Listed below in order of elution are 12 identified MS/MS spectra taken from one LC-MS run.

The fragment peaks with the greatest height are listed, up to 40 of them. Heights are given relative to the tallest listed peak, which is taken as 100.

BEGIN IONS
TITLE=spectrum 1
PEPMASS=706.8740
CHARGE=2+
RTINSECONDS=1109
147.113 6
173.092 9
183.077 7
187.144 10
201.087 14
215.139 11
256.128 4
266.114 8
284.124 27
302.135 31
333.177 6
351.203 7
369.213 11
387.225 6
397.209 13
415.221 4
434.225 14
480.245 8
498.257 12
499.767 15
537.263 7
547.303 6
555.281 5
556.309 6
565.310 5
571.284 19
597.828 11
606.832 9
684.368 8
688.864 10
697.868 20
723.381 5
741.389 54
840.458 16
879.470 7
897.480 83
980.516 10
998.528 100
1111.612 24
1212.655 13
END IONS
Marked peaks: 147.113 = y1, 333.177 = y3, 434.225 = y4, 571.284 = y5, 684.368 = y6, 741.389 = y7, 840.458 = y8, 897.480 = y9, 998.528 = y10, 499.767 = y10++, 1111.612 = y11, 556.309 = y11++, 1212.655 = y12, 606.832 = y12++, 201.087 = b2, 302.135 = b3, 415.221 = b4, 723.381 = y7-H2O, 879.470 = y9-H2O, 980.516 = y10-H2O, 547.303 = y11-H2O++, 597.828 = y12-H2O++, 183.077 = b2-H2O, 284.124 = b3-H2O, 397.209 = b4-H2O, 498.257 = b5-H2O, 555.281 = b6-H2O, 173.092 = a2, 387.225 = a4, 697.868 = precursor-H2O++, 187.144 = internal TL-CO, 215.139 = internal TL
Rank 1: EATLTGVGLHTGEK
Estimated confidence: very high, 99%
Next best: none in contention
Modifications: none; Calculated monoisotopic mass: 1411.7307 Da; Error: +1.9 ppm; Explained intensity: 91%

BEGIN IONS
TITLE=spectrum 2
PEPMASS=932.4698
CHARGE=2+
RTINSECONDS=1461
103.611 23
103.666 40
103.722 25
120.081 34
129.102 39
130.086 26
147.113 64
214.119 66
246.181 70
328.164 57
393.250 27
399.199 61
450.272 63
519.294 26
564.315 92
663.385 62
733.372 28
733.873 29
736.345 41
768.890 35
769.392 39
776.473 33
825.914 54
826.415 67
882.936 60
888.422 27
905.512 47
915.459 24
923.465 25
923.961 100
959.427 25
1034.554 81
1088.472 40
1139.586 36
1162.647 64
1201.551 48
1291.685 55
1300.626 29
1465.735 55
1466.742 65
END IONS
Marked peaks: 147.113 = y1, 246.181 = y2, 393.250 = y3, 450.272 = y4, 564.315 = y5, 663.385 = y6, 776.473 = y7, 905.512 = y8, 1034.554 = y9, 1162.647 = y10, 1291.685 = y11, 1465.735 = y12, 733.372 = y12++, 768.890 = y13++, 825.914 = y14++, 882.936 = y15++, 214.119 = b2, 328.164 = b3, 399.199 = b4, 959.427 = b8, 1088.472 = b9, 1201.551 = b10, 1300.626 = b11, 736.345 = b13++, 129.102 = y1-H2O, 130.086 = y1-NH3, 923.465 = precursor-H2O++, 923.961 = precursor-NH3++, 120.081 = imm. F, 733.873 = y12++ isotope, 769.392 = y13++ isotope, 826.415 = y14++ isotope, 1466.742 = y12 isotope
Rank 1: VNNAC[+71.0371]EKEEIVNGFVK
Estimated confidence: high, 90%
Next best: none in contention

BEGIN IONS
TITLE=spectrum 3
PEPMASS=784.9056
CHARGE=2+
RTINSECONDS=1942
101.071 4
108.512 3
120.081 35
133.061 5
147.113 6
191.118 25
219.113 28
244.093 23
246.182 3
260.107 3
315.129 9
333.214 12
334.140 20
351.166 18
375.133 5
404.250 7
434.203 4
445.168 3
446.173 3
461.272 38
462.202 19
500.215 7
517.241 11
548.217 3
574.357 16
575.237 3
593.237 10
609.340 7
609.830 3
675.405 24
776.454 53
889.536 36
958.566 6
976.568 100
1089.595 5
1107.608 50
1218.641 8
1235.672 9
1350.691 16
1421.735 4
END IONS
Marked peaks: 147.113 = y1, 246.182 = y2, 333.214 = y3, 404.250 = y4, 461.272 = y5, 574.357 = y6, 675.405 = y7, 776.454 = y8, 889.536 = y9, 976.568 = y10, 1107.608 = y11, 1235.672 = y12, 1350.691 = y13, 1421.735 = y14, 219.113 = b2, 334.140 = b3, 462.202 = b4, 593.237 = b5, 958.566 = y10-H2O, 1089.595 = y11-H2O, 1218.641 = y12-NH3, 609.830 = y12-NH3++, 445.168 = b4-NH3, 191.118 = a2, 434.203 = a4, 244.093 = internal DQ, 260.107 = internal QM, 315.129 = internal ADQ, 375.133 = internal DQM, 446.173 = internal ADQM, 101.071 = imm. Q, 120.081 = imm. F
Rank 1: FADQMSLTTIGASVK
Estimated confidence: very high, 99%
Next best: none in contention
Modifications: none; Calculated monoisotopic mass: 1567.7916 Da; Error: +3.2 ppm; Explained intensity: 91%

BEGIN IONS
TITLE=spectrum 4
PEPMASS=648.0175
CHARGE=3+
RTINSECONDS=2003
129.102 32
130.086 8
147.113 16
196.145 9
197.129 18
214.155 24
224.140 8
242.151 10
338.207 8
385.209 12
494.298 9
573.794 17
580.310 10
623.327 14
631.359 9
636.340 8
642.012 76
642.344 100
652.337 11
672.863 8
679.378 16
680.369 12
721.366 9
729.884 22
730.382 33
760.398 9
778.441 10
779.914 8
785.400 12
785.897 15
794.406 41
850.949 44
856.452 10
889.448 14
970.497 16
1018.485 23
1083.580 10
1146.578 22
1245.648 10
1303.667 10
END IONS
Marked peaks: 147.113 = y1, 494.298 = y4, 631.359 = y5, 760.398 = y6, 889.448 = y7, 1018.485 = y8, 1146.578 = y9, 573.794 = y9++, 1245.648 = y10, 623.327 = y10++, 672.863 = y11++, 729.884 = y12++, 794.406 = y13++, 850.949 = y14++, 242.151 = b2, 129.102 = y1-H2O, 130.086 = y1-NH3, 721.366 = y12-NH3++, 785.400 = y13-H2O++, 785.897 = y13-NH3++, 224.140 = b2-H2O, 338.207 = b3-NH3, 580.310 = b5-H2O, 679.378 = b6-H2O, 680.369 = b6-NH3, 778.441 = b7-H2O, 214.155 = a2, 642.012 = precursor-H2O+++, 642.344 = precursor-NH3+++, 730.382 = y12++ isotope
Rank 1: QLIENVVKEEEHSFLK
Estimated confidence: very high, 99%
Next best: none in contention
Modifications: none; Calculated monoisotopic mass: 1941.0207 Da; Error: +5.1 ppm; Explained intensity: 85%

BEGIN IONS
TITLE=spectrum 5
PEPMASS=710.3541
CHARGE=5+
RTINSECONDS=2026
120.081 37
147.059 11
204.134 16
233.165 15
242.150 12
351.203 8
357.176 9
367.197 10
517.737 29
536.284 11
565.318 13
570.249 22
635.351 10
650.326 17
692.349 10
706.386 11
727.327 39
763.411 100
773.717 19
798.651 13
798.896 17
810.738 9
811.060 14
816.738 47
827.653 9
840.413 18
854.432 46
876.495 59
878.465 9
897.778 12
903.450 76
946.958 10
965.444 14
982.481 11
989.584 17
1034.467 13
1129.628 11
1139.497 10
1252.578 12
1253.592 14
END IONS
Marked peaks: 204.134 = y2, 367.197 = y3, 692.349 = y11++, 946.958 = y15++, 982.481 = y16++, 773.717 = y19+++, 816.738 = y20+++, 854.432 = y21+++, 903.450 = y22+++, 242.150 = b2, 357.176 = b3, 727.327 = b7, 840.413 = b8, 120.081 = imm. F
Rank 1: IQDPGDTIFLENQLAHKEDFIRENDEIYGK
Estimated confidence: high, 90%
Next best: none in contention
Modifications: none; Calculated monoisotopic mass: 3546.7267 Da; Error: +2.1 ppm; Explained intensity: 43%

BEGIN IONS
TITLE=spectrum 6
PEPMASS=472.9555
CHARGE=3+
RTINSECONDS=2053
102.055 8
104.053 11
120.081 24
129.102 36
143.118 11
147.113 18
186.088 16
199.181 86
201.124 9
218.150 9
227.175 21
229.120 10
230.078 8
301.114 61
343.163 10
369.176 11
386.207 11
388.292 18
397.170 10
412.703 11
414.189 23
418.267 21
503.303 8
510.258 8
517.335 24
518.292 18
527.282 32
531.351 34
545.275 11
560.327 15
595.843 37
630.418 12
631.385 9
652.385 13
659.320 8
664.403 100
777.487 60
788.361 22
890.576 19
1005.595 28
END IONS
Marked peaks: 147.113 = y1, 388.292 = y3, 517.335 = y4, 664.403 = y5, 777.487 = y6, 890.576 = y7, 1005.595 = y8, 503.303 = y8++, 560.327 = y9++, 595.843 = y10++, 652.385 = y11++, 227.175 = b2, 527.282 = b5, 129.102 = y1-H2O, 510.258 = b5-NH3, 199.181 = a2, 186.088 = internal AN, 201.124 = internal DL-CO, 229.120 = internal DL, 230.078 = internal ND, 301.114 = internal AND, 343.163 = internal NDL, 102.055 = imm. E, 120.081 = imm. F
Rank 1: LIANDLIFEKLK
Estimated confidence: very high, 99%
Next best: none in contention
Modifications: none; Calculated monoisotopic mass: 1415.8388 Da; Error: +4.1 ppm; Explained intensity: 74%
Apparently also in the isolation window: KGLDMNEVLSLAK (3+), giving 218.150 = y2, 418.267 = y4, 531.351 = y5, 545.275 = b5, 630.418 = y6, 659.320 = b6, 788.361 = b7

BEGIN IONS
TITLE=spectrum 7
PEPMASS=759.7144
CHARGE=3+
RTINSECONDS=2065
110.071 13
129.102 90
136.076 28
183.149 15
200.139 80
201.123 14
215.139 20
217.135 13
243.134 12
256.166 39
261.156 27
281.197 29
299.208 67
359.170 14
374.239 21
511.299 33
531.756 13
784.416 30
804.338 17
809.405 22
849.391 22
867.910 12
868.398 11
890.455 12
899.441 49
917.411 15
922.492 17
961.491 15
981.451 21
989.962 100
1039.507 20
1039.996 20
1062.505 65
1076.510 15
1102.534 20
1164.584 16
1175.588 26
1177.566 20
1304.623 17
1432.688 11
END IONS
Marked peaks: 261.156 = y3, 374.239 = y4, 511.299 = y5, 784.416 = y7, 899.441 = y8, 1062.505 = y9, 531.756 = y9++, 1175.588 = y10, 1304.623 = y11, 1432.688 = y12, 989.962 = y17++, 200.139 = b2, 299.208 = b3, 1102.534 = b10, 129.102 = y1-H2O, 981.451 = y17-NH3++, 281.197 = b3-H2O, 215.139 = internal EL-CO, 243.134 = internal EL, 359.170 = internal PFN, 110.071 = imm. H, 136.076 = imm. Y
Rank 1: AKVPFNGMQELYDC[+71.0371]VHLGGK
Estimated confidence: high, 90%
Next best: none in contention

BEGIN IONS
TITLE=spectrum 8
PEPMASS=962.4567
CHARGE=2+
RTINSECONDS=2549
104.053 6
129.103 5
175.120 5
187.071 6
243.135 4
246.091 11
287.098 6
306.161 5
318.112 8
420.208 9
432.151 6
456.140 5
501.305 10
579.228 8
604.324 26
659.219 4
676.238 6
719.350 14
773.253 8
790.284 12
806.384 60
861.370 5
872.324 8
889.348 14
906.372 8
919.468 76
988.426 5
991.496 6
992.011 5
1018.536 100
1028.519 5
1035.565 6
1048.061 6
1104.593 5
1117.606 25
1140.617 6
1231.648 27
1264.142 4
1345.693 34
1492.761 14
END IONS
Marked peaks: 175.120 = y1, 306.161 = y2, 420.208 = y3, 604.324 = y5, 719.350 = y6, 806.384 = y7, 919.468 = y8, 1018.536 = y9, 1117.606 = y10, 1231.648 = y11, 1345.693 = y12, 1492.761 = y13, 187.071 = b2, 318.112 = b3, 432.151 = b4, 579.228 = b5, 906.372 = b8, 676.238 = b6-NH3, 790.284 = b7-NH3, 889.348 = b8-NH3, 988.426 = b9-NH3, 246.091 = internal MN, 104.053 = imm. M
Rank 1: GEMNFNNVVISDALNMR
Estimated confidence: very high, 99%
Next best: none in contention
Modifications: none; Calculated monoisotopic mass: 1922.8979 Da; Error: +0.5 ppm; Explained intensity: 83%

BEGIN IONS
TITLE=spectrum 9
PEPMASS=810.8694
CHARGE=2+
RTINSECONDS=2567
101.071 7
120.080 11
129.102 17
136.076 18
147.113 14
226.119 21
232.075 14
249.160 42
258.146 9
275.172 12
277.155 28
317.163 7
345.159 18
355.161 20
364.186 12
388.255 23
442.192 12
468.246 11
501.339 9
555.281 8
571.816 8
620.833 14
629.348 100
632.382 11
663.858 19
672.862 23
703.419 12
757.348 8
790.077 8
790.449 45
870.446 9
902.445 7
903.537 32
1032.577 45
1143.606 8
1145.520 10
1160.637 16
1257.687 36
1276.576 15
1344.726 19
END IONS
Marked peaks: 147.113 = y1, 902.445 = y8, 1145.520 = y10, 1276.576 = y11, 232.075 = b2, 345.159 = b3, 129.102 = y1-H2O, 317.163 = a3, 101.071 = imm. Q, 120.080 = imm. F, 136.076 = imm. Y
Rank 1: C[+71.0371]GIMDQYASMFGVK
Estimated confidence: high, 90%
Next best: none in contention
Apparently also in the isolation window: LYSPQELSAMILQK (2+), giving 275.172 = y2, 277.155 = b2, 364.186 = b3, 388.255 = y3, 501.339 = y4, 632.382 = y5, 703.419 = y6, 790.449 = y7, 903.537 = y8, 1032.577 = y9, 1160.637 = y10, 1257.687 = y11, 1344.726 = y12

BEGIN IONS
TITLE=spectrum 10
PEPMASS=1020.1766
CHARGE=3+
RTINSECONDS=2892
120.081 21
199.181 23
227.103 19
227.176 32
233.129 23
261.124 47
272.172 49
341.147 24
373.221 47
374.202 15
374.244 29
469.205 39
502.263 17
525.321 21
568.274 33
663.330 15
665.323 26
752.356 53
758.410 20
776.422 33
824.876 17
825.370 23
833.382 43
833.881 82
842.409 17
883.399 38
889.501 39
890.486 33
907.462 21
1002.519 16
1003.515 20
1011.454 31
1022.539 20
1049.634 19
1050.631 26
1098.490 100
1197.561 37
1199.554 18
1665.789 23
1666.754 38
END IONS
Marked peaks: 272.172 = y2, 373.221 = y3, 502.263 = y4, 665.323 = y5, 752.356 = y6, 883.399 = y7, 1011.454 = y8, 1098.490 = y9, 1197.561 = y10, 833.382 = y14++, 227.176 = b2, 374.244 = b3, 776.422 = b7, 889.501 = b8, 824.876 = y14-NH3++, 758.410 = b7-H2O, 199.181 = a2, 227.103 = internal PE, 233.129 = internal PY-CO, 261.124 = internal PY, 341.147 = internal PEN, 469.205 = internal PENQ, 568.274 = internal PENQV, 120.081 = imm. F, 833.881 = y14++ isotope
Rank 1: ILFVSSELMPYLPENQVSQMSYETPR
Estimated confidence: high, 90%
Next best: none in contention
Modifications: none; Calculated monoisotopic mass: 3057.4827 Da; Error: +8.2 ppm; Explained intensity: 74%

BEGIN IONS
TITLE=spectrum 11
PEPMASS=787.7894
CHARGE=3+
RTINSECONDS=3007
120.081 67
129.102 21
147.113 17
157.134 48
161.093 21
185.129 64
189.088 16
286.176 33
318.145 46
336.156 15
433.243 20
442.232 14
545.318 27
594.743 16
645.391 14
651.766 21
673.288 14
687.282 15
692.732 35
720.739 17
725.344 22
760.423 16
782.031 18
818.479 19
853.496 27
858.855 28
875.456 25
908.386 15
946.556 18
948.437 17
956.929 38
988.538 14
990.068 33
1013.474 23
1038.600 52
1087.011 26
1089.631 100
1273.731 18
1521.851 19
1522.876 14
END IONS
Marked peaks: 147.113 = y1, 1089.631 = y9, 545.318 = y9++, 1273.731 = y11, 1521.851 = y13, 853.496 = y15++, 946.556 = y17++, 990.068 = y18++, 1038.600 = y19++, 692.732 = y19+++, 185.129 = b2, 286.176 = b3, 129.102 = y1-H2O, 157.134 = a2, 433.243 = internal AITF, 442.232 = internal PSSVA, 120.081 = imm. F
Rank 1: ALTPSSVAITFAIPKDLIQTFK
Estimated confidence: high, 90%
Next best: none in contention
Modifications: none; Calculated monoisotopic mass: 2360.3355 Da; Error: +4.6 ppm; Explained intensity: 57%

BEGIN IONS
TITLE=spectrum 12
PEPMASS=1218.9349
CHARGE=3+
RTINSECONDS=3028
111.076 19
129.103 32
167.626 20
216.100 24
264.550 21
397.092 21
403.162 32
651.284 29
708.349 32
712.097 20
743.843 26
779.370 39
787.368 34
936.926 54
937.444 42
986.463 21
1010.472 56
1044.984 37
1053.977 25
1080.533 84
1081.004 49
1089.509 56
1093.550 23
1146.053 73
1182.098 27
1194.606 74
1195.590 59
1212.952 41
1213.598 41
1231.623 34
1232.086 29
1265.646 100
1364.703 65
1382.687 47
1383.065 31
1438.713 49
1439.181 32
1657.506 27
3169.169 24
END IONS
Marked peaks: 708.349 = y6, 1194.606 = y11, 1265.646 = y12, 1364.703 = y13, 1182.098 = y23++, 1438.713 = y28++, 403.162 = b4, 651.284 = b6, 779.370 = b7, 743.843 = b14++, 787.368 = b15++, 936.926 = b18++, 1010.472 = b19++, 1053.977 = b20++, 1089.509 = b21++, 1146.053 = b22++, 1195.590 = b23++, 129.103 = y1-H2O, 1044.984 = b20-H2O++, 1081.004 = b21-NH3++, 1212.952 = precursor-H2O+++
Rank 1: VMGDTFKPDMVAGHSLGEFSALVANGTLTFEDGLK
Estimated confidence: high, 90%
Next best: none in contention
Modifications: none; Calculated monoisotopic mass: 3653.7746 Da; Error: +2.3 ppm; Explained intensity: 64%

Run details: Organisms in this study: Cellulophaga lytica and Pseudosulfitobacter pseudonitzschiae. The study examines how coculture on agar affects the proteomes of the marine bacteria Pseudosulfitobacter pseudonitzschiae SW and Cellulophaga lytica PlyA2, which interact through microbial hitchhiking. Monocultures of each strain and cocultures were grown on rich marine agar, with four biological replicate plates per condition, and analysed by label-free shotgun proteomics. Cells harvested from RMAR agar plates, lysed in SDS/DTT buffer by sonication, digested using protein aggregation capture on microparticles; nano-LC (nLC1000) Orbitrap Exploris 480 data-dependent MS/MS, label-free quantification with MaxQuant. Recorded for this sample: material: cells from agar colonies; medium: RMAR agar (1.2% agar). Proteins were cut into peptides with trypsin. Fragmentation by HCD; spectra measured on Orbitrap Exploris 480.